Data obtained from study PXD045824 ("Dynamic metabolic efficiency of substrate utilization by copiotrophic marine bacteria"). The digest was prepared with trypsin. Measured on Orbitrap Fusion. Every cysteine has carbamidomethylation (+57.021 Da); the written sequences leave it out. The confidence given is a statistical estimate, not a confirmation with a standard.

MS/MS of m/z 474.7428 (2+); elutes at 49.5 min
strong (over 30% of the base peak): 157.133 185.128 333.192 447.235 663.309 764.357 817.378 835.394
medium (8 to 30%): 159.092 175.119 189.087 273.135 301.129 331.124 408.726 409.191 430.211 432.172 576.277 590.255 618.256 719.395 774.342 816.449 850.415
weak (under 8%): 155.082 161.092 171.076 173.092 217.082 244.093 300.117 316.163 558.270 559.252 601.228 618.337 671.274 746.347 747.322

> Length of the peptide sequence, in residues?
Residues: 8.

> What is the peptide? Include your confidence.
  IATSENWK 0.99

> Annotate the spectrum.
333.192 (y2), 447.235 (y3), 576.277 (y4), 663.309 (y5), 764.357 (y6), 835.394 (y7), 185.128 (b2), 316.163 (y2-NH3), 430.211 (y3-NH3), 558.270 (y4-H2O), 559.252 (y4-NH3), 746.347 (y6-H2O), 817.378 (y7-H2O), 409.191 (y7-H2O^2), 157.133 (a2), 155.082 (AT-H2O internal), 161.092 (TS-CO internal), 171.076 (TS-H2O internal), 173.092 (AT internal), 189.087 (TS internal), 217.082 (SE internal), 244.093 (EN internal), 273.135 (NW-CO internal), 301.129 (NW internal), 331.124 (SEN internal), 432.172 (TSEN internal), 159.092 (W immonium)

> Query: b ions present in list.
b2.

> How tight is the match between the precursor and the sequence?
The calculated m/z is 474.7429, so the error is -0.2 ppm.

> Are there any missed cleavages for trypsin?
It has none.

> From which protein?
Single-stranded DNA-binding protein (ssb, Q5LSX7, Ruegeria pomeroyi), residues 34 to 41.